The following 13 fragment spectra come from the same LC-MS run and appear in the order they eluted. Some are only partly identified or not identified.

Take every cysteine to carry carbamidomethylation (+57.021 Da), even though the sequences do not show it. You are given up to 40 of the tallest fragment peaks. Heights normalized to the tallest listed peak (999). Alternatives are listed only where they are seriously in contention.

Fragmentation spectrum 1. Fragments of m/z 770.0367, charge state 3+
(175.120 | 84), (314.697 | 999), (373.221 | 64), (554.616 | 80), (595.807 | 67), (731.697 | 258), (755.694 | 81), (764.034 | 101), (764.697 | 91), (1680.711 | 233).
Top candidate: DTTTLDREGETTGTSDVRPTR
How sure: 60%
Observed mass: 2307.088 Da
Assigned peaks: 314.697 -> y5^2+; 731.697 -> y20^3+; 1680.711 -> b16; 764.034 -> parent-H2O^3+; 175.120 -> y1; 595.807 -> y11^2+; 373.221 -> y3

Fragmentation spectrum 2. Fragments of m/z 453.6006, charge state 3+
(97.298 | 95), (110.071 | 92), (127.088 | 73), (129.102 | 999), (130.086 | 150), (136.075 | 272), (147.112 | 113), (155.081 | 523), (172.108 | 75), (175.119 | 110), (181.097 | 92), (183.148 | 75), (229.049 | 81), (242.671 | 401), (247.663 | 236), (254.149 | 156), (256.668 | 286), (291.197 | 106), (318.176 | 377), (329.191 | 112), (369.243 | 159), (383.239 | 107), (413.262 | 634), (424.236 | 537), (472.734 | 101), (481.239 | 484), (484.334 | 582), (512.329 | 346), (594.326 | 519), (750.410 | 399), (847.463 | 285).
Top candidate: RAGKVPGVLYGGGK
How sure: 99%
Taxon: Caulobacter vibrioides; Observed mass: 1357.780 Da
Assigned peaks: 129.102 -> y1-H2O; 413.262 -> b4; 484.334 -> a5; 424.236 -> y9^2+; 155.081 -> int. PG; 594.326 -> y6; 481.239 -> y5; 750.410 -> y8; 318.176 -> y4; 512.329 -> b5; 256.668 -> b5^2+; 847.463 -> y9; 136.075 -> Y immonium; 247.663 -> b5-H2O^2+; 254.149 -> int. VPG; 130.086 -> y1-NH3; 147.112 -> y1; 383.239 -> b8^2+; 127.088 -> int. PG-CO

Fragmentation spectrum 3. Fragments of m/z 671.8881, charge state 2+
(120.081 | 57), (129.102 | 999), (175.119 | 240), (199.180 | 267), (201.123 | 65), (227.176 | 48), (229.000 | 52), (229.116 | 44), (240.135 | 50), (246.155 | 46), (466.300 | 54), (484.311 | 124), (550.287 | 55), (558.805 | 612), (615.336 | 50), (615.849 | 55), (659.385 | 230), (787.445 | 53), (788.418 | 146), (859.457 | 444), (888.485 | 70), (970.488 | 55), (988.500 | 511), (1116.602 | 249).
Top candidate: LLKEAESNVAIR
How sure: 99%
Taxon: Caulobacter vibrioides; Observed mass: 1341.762 Da
Assigned peaks: 558.805 -> y10^2+; 988.500 -> y9; 859.457 -> y8; 199.180 -> a2; 1116.602 -> y10; 175.119 -> y1; 659.385 -> y6; 788.418 -> y7; 484.311 -> b4; 550.287 -> y10-NH3^2+; 970.488 -> y9-H2O; 466.300 -> b4-H2O; 615.336 -> y11^2+; 227.176 -> b2

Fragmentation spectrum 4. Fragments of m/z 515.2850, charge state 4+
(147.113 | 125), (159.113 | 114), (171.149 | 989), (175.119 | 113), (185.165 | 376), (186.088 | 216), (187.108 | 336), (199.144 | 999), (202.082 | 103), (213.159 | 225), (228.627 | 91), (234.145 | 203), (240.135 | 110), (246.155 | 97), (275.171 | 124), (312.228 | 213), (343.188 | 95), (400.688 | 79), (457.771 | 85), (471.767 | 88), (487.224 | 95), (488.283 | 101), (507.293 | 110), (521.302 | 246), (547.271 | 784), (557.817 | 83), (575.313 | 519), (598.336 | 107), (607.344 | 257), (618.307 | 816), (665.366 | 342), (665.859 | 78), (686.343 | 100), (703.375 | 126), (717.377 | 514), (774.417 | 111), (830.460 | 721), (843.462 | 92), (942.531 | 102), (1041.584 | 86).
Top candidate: VKKGESLEAVATAAQSNVQK
How sure: 90%
Taxon: Caulobacter vibrioides; Observed mass: 2057.111 Da
Assigned peaks: 575.313 -> y5; 607.344 -> b12^2+; 521.302 -> b10^2+; 703.375 -> y6; 147.113 -> y1; 275.171 -> y2; 774.417 -> y7; 598.336 -> b12-H2O^2+; 942.531 -> b9; 488.283 -> y4; 686.343 -> y6-NH3; 343.188 -> y6-H2O^2+; 471.767 -> b9^2+; 1041.584 -> b10

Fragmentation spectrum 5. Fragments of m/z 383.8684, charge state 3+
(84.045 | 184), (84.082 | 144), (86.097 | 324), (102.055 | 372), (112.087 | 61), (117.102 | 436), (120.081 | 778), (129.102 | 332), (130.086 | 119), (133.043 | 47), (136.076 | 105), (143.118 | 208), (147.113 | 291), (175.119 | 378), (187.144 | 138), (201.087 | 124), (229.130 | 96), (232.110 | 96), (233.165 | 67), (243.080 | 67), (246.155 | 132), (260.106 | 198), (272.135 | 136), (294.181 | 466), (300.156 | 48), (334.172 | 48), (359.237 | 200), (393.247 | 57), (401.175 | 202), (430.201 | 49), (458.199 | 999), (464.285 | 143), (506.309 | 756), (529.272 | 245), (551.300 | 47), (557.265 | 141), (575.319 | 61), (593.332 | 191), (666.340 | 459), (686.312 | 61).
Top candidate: RDEGVEAVFK
How sure: 99%
Taxon: Caulobacter vibrioides; Observed mass: 1148.583 Da
Assigned peaks: 458.199 -> b4; 120.081 -> F immonium; 294.181 -> y2; 102.055 -> E immonium; 129.102 -> y1-H2O; 147.113 -> y1; 529.272 -> a5; 401.175 -> b3; 593.332 -> y5; 84.045 -> E-H2O immonium; 84.082 -> K-NH3 immonium; 464.285 -> y4; 557.265 -> b5; 272.135 -> b2; 201.087 -> int. EA; 130.086 -> y1-NH3; 575.319 -> y5-H2O; 112.087 -> R-NH3 immonium; 686.312 -> b6; 393.247 -> y3; 430.201 -> a4; 300.156 -> int. VEA

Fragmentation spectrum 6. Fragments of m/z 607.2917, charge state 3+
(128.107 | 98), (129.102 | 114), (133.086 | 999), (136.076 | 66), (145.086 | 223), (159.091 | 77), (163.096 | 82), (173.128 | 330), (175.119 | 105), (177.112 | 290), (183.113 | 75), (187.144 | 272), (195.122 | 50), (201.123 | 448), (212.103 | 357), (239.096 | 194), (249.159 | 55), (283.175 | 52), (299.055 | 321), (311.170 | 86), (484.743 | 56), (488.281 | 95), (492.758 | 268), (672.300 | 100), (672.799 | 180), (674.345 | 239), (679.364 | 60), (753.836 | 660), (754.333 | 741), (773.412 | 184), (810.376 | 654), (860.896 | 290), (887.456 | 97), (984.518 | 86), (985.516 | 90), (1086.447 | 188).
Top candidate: VTIYTRPFCPYCSR
How sure: 90%
Taxon: Caulobacter vibrioides; Observed mass: 1818.853 Da
Assigned peaks: 754.333 -> y11^2+ 13C; 753.836 -> y11^2+; 810.376 -> y12^2+; 201.123 -> b2; 173.128 -> a2; 860.896 -> y13^2+; 1086.447 -> y8; 175.119 -> y1; 672.300 -> y10^2+; 183.113 -> b2-H2O; 136.076 -> Y immonium
Likely interfering peptide: DIPNVGEEALR [z=2] - 488.281 -> y4; 674.345 -> y6; 773.412 -> y7; 887.456 -> y8

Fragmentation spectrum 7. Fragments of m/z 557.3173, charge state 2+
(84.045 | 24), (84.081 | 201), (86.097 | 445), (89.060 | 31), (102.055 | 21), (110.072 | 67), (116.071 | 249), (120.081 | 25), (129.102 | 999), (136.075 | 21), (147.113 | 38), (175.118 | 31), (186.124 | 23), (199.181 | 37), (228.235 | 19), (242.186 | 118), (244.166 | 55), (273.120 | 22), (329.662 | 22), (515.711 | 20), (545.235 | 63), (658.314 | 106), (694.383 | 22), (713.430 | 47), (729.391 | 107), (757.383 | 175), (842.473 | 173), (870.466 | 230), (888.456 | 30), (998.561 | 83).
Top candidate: RMPCIVLKP
How sure: 99%
Taxon: Caulobacter vibrioides; Observed mass: 1112.620 Da
Assigned peaks: 86.097 -> L/I immonium; 116.071 -> y1; 870.466 -> b7; 84.081 -> K-NH3 immonium; 757.383 -> b6; 842.473 -> a7; 242.186 -> int. LK; 729.391 -> a6; 658.314 -> b5; 998.561 -> b8; 545.235 -> b4; 244.166 -> y2; 273.120 -> b4^2+; 329.662 -> b5^2+

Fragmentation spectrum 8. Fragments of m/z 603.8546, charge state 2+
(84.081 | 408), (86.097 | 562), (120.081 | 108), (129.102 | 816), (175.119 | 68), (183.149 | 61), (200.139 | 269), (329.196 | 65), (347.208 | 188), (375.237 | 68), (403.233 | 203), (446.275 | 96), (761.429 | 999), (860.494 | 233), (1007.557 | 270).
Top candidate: AKFVPTVFAAR
How sure: 90%
Taxon: Caulobacter vibrioides; Observed mass: 1205.695 Da
Assigned peaks: 761.429 -> y7; 84.081 -> K-NH3 immonium; 1007.557 -> y9; 200.139 -> b2; 860.494 -> y8; 347.208 -> b3; 120.081 -> F immonium; 446.275 -> b4; 375.237 -> int. KFV; 175.119 -> y1; 329.196 -> b3-H2O

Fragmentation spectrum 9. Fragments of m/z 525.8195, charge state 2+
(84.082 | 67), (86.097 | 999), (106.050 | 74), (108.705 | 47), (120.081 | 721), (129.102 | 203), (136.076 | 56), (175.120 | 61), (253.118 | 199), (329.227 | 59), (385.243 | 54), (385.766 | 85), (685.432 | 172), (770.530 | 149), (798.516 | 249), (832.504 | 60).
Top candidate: RKLSSILFS
How sure: 90%
Taxon: Caulobacter vibrioides; Observed mass: 1049.624 Da
Assigned peaks: 86.097 -> L/I immonium; 120.081 -> F immonium; 798.516 -> b7; 253.118 -> y2; 685.432 -> b6; 770.530 -> a7; 106.050 -> y1; 84.082 -> K-NH3 immonium

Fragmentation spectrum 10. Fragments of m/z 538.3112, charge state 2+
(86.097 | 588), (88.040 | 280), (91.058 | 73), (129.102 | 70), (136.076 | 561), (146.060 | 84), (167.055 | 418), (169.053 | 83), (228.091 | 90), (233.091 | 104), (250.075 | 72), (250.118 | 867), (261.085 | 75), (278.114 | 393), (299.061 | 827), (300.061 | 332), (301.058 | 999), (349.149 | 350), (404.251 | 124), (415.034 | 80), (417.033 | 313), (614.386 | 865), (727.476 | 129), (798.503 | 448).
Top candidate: NYALPIGSLK
How sure: 90%
Taxon: Caulobacter vibrioides; Observed mass: 1074.608 Da
Assigned peaks: 250.118 -> a2; 614.386 -> y6; 86.097 -> L/I immonium; 136.076 -> Y immonium; 798.503 -> y8; 278.114 -> b2; 349.149 -> b3; 727.476 -> y7; 404.251 -> y4; 261.085 -> b2-NH3; 129.102 -> y1-H2O

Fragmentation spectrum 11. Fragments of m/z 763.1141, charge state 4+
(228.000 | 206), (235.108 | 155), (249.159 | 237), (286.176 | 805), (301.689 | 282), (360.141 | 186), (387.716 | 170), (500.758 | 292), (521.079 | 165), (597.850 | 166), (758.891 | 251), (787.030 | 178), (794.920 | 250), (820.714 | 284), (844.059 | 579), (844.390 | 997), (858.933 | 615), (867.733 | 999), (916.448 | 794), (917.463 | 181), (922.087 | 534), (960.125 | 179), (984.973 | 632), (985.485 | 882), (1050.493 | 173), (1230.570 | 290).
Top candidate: TALYAATEEMHDEAAFNALPEGDRLSAR
How sure: 90%
Taxon: Caulobacter vibrioides; Observed mass: 3048.427 Da
Assigned peaks: 867.733 -> y24^3+; 844.390 -> y23^3+ 13C; 286.176 -> b3; 916.448 -> y17^2+; 984.973 -> y18^2+; 858.933 -> y16^2+; 844.059 -> y23^3+; 922.087 -> y25^3+; 500.758 -> y9^2+; 301.689 -> y5^2+; 758.891 -> y14^2+; 360.141 -> int. TEE; 1050.493 -> y19^2+; 387.716 -> y7^2+; 235.108 -> int. YA

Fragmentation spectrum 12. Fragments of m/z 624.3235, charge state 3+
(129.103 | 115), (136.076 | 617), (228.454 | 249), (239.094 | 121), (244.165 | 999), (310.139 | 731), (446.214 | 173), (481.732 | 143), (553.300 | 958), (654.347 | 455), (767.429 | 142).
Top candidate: ASYGELAQAAAALTPPDPK
How sure: 60%
Observed mass: 1869.949 Da
Assigned peaks: 244.165 -> y2; 553.300 -> y5; 310.139 -> int. PPD; 136.076 -> Y immonium; 654.347 -> y6; 767.429 -> y7; 129.103 -> y1-H2O

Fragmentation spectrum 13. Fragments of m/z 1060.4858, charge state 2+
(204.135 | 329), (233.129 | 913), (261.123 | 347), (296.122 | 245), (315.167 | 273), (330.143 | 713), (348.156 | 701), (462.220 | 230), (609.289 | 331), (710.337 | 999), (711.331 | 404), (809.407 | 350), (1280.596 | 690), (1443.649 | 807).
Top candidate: ESPYSLYDQDLVTFEEGK
How sure: 90%
Taxon: Caulobacter vibrioides; Observed mass: 2118.957 Da
Assigned peaks: 710.337 -> y6; 233.129 -> int. PY-CO; 330.143 -> int. SPY-H2O; 348.156 -> int. SPY; 1280.596 -> y11; 809.407 -> y7; 261.123 -> int. PY; 609.289 -> y5; 204.135 -> y2; 315.167 -> y3-H2O; 296.122 -> b3-H2O; 462.220 -> y4

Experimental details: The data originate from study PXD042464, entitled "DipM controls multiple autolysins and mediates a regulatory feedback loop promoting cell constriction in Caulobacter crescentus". Source species: Caulobacter vibrioides. The study maps protein interaction partners of the cell-division regulator DipM and its autolysin targets in Caulobacter crescentus by crosslinking co-immunoprecipitation and mass spectrometry. These runs belong to the SdpA-FLAG bait experiment, in which the FLAG-tagged lytic transglycosylase SdpA is compared with an untagged SdpA control strain. Protease: trypsin. Instrument: Q Exactive Plus; fragmentation: HCD.